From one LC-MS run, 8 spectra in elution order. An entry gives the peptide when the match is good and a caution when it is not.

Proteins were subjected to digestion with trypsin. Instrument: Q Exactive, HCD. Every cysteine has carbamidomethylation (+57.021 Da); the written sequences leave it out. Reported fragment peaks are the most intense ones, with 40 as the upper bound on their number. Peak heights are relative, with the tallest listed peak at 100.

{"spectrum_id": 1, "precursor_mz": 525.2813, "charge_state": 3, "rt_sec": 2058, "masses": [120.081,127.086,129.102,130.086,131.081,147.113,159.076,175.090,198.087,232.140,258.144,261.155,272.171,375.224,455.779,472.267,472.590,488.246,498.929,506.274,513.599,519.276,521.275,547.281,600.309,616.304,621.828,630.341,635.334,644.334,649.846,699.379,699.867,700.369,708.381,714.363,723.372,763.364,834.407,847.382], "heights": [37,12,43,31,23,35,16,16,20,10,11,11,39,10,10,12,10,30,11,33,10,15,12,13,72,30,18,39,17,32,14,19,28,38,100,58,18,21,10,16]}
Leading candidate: GTGVGGRITREDVEK
Assignment confidence: 90%
Chemical formula: C64H112N22O24; Precursor neutral mass: 1572.822 Da
Assigned peaks: 147.113 y1 | 375.224 y3 | 630.341 y11^2 | 708.381 y13^2 | 472.590 y13^3 | 506.274 y14^3 | 159.076 b2 | 600.309 b12^2 | 649.846 b13^2 | 714.363 b14^2 | 129.102 y1-H2O | 130.086 y1-NH3 | 258.144 y2-H2O | 621.828 y11-NH3^2 | 699.379 y13-H2O^2 | 699.867 y13-NH3^2 | 198.087 b3-H2O | 131.081 a2 | 519.276 p-H2O^3 | 700.369 y13-NH3^2 iso1

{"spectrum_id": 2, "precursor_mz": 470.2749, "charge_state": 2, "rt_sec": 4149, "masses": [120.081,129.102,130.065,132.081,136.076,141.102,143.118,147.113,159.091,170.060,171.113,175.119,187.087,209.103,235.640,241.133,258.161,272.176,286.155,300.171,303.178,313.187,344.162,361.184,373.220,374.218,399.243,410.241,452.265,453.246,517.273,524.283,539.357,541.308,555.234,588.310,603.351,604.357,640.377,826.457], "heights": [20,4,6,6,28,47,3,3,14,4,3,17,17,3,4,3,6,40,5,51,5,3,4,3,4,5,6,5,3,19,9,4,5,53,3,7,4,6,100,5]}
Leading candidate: LWVAPPTR
Assignment confidence: 95%
Chemical formula: C45H70N12O10; Precursor neutral mass: 938.535 Da
Assigned peaks: 175.119 y1 | 373.220 y3 | 235.640 y4^2 | 541.308 y5 | 640.377 y6 | 826.457 y7 | 300.171 b2 | 399.243 b3 | 453.246 y4-NH3 | 524.283 y5-NH3 | 452.265 b4-H2O | 272.176 a2 | 143.118 VA-CO internal | 171.113 VA internal | 258.161 WV-CO internal | 286.155 WV internal | 159.091 Imm-W

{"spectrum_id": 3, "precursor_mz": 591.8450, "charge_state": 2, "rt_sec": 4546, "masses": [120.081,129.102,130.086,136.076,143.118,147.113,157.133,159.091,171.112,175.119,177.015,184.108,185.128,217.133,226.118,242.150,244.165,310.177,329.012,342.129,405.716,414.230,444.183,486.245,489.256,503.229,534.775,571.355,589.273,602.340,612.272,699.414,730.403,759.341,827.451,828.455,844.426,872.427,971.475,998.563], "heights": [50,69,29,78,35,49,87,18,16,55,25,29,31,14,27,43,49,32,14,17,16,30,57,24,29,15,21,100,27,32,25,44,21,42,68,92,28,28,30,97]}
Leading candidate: AIGIEQPSLVR
Assignment confidence: 99%
Chemical formula: C52H91N15O16; Precursor neutral mass: 1181.675 Da
Assigned peaks: 175.119 y1 | 571.355 y5 | 699.414 y6 | 828.455 y7 | 998.563 y9 | 185.128 b2 | 242.150 b3 | 157.133 a2

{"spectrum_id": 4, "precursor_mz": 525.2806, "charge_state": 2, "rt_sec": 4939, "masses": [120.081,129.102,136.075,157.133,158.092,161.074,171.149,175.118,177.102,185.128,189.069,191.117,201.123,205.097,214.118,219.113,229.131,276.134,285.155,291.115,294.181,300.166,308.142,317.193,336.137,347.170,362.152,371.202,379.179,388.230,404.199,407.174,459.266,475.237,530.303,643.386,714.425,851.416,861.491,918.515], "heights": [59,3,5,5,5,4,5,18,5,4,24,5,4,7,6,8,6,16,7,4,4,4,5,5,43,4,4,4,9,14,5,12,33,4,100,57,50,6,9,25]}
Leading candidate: MGFAIAAAAAR
Assignment confidence: 99%
Chemical formula: C46H76N14O12S; Precursor neutral mass: 1048.547 Da
Assigned peaks: 175.118 y1 | 317.193 y3 | 388.230 y4 | 459.266 y5 | 530.303 y6 | 643.386 y7 | 714.425 y8 | 861.491 y9 | 918.515 y10 | 189.069 b2 | 336.137 b3 | 407.174 b4 | 158.092 y1-NH3 | 229.131 y2-NH3 | 300.166 y3-NH3 | 371.202 y4-NH3 | 161.074 a2 | 308.142 a3 | 379.179 a4 | 157.133 AI-CO internal | 177.102 GF-CO internal | 185.128 AI internal | 191.117 FA-CO internal | 205.097 GF internal | 214.118 AAA internal | 219.113 FA internal | 276.134 GFA internal | 285.155 AAAA internal | 120.081 Imm-F

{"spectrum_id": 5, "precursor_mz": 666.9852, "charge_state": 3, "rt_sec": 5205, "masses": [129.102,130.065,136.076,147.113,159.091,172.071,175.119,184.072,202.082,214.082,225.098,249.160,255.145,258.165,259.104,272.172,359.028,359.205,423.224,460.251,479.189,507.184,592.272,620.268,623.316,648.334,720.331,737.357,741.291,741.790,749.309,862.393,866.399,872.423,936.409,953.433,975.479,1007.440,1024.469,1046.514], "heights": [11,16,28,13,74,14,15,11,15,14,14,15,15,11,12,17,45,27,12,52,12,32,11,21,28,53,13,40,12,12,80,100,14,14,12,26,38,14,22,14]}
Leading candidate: [-17.0265]-QEEHIELIASENYTSPR
Assignment confidence: 99%
Chemical formula: C86H131N23O32; Precursor neutral mass: 1997.934 Da
Assigned peaks: 175.119 y1 | 272.172 y2 | 359.205 y3 | 460.251 y4 | 623.316 y5 | 737.357 y6 | 866.399 y7 | 953.433 y8 | 1024.469 y9 | 507.184 b4 | 620.268 b5 | 749.309 b6 | 862.393 b7 | 975.479 b8 | 1046.514 b9 | 255.145 y2-NH3 | 720.331 y6-NH3 | 936.409 y8-NH3 | 1007.440 y9-NH3 | 479.189 a4 | 592.272 a5 | 136.076 Imm-Y

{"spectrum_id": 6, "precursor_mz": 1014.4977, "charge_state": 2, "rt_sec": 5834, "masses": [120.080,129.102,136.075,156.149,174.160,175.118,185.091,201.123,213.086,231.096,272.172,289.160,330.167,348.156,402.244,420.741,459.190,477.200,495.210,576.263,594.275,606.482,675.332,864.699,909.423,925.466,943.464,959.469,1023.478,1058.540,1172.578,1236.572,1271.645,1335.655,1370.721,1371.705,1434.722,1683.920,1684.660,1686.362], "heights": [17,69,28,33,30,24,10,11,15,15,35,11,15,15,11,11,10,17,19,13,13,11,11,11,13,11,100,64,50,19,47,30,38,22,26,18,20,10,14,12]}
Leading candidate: YTTEVVVNVGGTM[+15.9949]QMLGGR
Assignment confidence: 50%
Other candidates: YTTEVVVNVGGTMQM[+15.9949]LGGR (50%)
The fragments leave the site open.
Precursor neutral mass: 2026.981 Da
Assigned peaks under the best match: 175.118 y1 | 289.160 y3 | 402.244 y4 | 909.423 y8 | 1023.478 y10 | 1236.572 y12 | 1335.655 y13 | 1434.722 y14 | 495.210 b4 | 594.275 b5 | 959.469 y10-CH4SO | 1058.540 y11-CH4SO | 1172.578 y12-CH4SO | 1271.645 y13-CH4SO | 1370.721 y14-CH4SO | 348.156 b3-H2O | 477.200 b4-H2O | 576.263 b5-H2O | 675.332 b6-H2O | 330.167 TEV internal | 136.075 Imm-Y

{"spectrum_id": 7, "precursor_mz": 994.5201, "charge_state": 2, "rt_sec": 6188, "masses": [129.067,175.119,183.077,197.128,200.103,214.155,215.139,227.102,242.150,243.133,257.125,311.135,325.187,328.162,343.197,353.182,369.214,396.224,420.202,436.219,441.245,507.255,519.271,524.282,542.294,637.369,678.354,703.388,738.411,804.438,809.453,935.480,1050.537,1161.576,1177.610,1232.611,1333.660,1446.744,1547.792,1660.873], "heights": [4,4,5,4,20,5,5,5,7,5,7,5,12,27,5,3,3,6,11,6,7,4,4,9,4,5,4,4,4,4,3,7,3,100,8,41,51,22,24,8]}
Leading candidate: AQQLTLTAPEMTALVGGMR
Assignment confidence: 99%
Chemical formula: C84H146N24O27S2; Precursor neutral mass: 1987.026 Da
Assigned peaks: 175.119 y1 | 420.202 y4 | 519.271 y5 | 703.388 y7 | 804.438 y8 | 935.480 y9 | 1161.576 y11 | 1232.611 y12 | 1333.660 y13 | 1446.744 y14 | 1547.792 y15 | 1660.873 y16 | 200.103 b2 | 328.162 b3 | 441.245 b4 | 542.294 b5 | 183.077 b2-NH3 | 311.135 b3-NH3 | 524.282 b5-H2O | 637.369 b6-H2O | 738.411 b7-H2O | 809.453 b8-H2O | 197.128 LT-H2O internal | 214.155 QL-CO internal | 215.139 LT internal | 227.102 PE internal | 242.150 QL internal | 257.125 QQ internal | 325.187 QLT-H2O internal | 343.197 QLT internal

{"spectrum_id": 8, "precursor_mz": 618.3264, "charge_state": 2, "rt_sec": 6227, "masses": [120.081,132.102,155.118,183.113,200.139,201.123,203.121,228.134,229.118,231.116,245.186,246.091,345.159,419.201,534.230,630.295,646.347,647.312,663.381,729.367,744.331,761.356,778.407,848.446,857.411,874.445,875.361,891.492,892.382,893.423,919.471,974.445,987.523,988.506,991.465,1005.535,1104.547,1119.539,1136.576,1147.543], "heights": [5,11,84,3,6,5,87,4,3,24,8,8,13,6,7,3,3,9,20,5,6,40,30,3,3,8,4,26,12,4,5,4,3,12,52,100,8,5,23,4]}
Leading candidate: VMNLDRFDLL
Assignment confidence: 99%
Chemical formula: C55H90N14O16S; Precursor neutral mass: 1234.638 Da
Assigned peaks: 132.102 y1 | 245.186 y2 | 663.381 y5 | 778.407 y6 | 891.492 y7 | 1005.535 y8 | 1136.576 y9 | 231.116 b2 | 345.159 b3 | 729.367 b6 | 991.465 b8 | 1104.547 b9 | 987.523 y8-H2O | 988.506 y8-NH3 | 1119.539 y9-NH3 | 974.445 b8-NH3 | 203.121 a2 | 200.139 NL-CO internal | 201.123 LD-CO internal | 228.134 NL internal | 229.118 LD internal | 246.091 MN internal | 419.201 DRF internal | 534.230 DRFD internal | 120.081 Imm-F